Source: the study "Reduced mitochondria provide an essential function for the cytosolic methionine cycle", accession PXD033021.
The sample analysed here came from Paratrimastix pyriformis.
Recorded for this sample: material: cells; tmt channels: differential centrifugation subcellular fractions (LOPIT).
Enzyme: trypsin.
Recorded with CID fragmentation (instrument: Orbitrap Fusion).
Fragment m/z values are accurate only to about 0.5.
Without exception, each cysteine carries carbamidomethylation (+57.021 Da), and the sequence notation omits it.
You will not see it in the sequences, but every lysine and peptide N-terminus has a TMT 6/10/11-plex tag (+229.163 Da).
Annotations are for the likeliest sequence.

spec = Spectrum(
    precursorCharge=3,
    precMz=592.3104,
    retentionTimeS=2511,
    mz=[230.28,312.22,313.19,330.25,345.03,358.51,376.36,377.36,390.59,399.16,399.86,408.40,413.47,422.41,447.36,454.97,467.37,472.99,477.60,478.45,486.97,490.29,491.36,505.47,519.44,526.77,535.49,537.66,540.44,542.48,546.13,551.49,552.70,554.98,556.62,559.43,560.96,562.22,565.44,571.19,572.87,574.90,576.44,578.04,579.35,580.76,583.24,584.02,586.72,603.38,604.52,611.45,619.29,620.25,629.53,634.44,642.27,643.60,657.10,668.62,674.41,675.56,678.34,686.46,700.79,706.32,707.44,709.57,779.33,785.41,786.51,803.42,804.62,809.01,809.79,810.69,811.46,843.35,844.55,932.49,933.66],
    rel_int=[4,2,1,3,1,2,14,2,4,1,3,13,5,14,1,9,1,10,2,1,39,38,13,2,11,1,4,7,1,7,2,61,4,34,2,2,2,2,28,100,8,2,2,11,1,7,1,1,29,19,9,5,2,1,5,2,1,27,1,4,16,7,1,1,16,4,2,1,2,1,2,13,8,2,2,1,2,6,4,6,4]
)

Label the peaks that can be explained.
376.36 y1 +K, 490.29 y2 +N, 603.38 y3 +L, 674.41 y4 +A, 803.42 y5 +E, 932.49 y6 +E, 535.49 y7²⁺ +H, 706.32 b4, 843.35 b5 +H, 422.41 b5²⁺, 486.97 b6²⁺ +E, 551.49 b7²⁺ +E, 586.72 b8²⁺ +A, 643.60 b9²⁺ +L, 330.25 a1, 377.36 y1 M+1, 491.36 y2 M+1, 604.52 y3 M+1, 675.56 y4 M+1, 707.44 b4 M+1, 804.62 y5 M+1

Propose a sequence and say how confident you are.
QM(ox)NSHEEALNK (confidence 99%)

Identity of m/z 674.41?
The peak at m/z 674.41 comes from y4, that is, the last 4 residues (ALNK), charge 1+.

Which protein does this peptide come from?
V-type proton ATPase subunit a (PAPYR_10425, A0ABQ8U8U1), residues 113 to 123.

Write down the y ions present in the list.
y1, y2, y3, y4, y5, y6 and y7.

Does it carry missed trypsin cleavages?
None were missed.